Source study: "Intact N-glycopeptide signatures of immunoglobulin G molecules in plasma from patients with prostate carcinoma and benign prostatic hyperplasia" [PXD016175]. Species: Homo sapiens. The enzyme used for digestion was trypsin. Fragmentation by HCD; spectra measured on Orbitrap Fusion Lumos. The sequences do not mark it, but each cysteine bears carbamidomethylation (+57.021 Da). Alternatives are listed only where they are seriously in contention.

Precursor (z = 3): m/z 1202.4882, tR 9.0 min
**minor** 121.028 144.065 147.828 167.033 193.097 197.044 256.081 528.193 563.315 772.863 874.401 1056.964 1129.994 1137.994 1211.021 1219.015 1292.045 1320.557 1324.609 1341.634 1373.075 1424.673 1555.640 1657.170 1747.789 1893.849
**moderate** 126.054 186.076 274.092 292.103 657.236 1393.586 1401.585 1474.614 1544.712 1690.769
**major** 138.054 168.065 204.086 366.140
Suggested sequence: no peptide assigned
Neutral mass: 3604.443 Da